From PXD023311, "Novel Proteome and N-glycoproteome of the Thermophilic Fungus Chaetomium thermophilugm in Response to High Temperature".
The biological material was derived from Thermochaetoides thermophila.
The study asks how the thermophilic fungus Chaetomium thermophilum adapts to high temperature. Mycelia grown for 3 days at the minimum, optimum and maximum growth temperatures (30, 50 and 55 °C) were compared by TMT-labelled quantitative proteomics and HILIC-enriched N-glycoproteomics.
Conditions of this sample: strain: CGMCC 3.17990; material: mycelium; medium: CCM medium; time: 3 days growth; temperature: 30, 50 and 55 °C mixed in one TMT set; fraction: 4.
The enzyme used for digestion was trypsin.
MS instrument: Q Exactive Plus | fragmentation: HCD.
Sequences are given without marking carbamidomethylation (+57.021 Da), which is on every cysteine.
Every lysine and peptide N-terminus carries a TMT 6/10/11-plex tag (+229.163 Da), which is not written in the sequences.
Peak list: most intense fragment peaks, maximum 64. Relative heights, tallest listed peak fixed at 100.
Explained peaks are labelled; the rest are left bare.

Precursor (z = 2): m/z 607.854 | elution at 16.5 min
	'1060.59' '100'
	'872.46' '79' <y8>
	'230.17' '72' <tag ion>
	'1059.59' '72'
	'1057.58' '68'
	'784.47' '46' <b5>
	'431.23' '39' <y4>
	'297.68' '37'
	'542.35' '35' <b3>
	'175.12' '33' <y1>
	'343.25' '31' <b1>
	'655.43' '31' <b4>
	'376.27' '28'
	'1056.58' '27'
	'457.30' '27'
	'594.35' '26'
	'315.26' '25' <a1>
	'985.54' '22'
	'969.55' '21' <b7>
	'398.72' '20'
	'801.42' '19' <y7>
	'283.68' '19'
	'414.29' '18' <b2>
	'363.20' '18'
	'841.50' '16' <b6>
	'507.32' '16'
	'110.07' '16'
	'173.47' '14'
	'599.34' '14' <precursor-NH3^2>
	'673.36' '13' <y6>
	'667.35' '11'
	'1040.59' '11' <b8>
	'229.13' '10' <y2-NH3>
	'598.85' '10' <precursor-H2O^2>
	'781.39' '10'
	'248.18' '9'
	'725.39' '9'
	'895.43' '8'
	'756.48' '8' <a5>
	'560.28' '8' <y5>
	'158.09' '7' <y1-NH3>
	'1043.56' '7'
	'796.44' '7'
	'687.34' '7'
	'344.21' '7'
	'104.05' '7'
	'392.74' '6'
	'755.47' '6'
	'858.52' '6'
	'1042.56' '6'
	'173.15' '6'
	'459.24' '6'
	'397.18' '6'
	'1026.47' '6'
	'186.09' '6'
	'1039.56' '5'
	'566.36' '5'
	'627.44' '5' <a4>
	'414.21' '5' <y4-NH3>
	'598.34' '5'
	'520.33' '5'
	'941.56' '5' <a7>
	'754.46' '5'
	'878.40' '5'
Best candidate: IAQLEGQAR - secure
Mods: only the fixed ones; Chemical formula: C49[13C]4H92N15[15N]O16; Monoisotopic mass: 1213.6982 Da; Matched intensity: 46%; Bond coverage: 8 of 8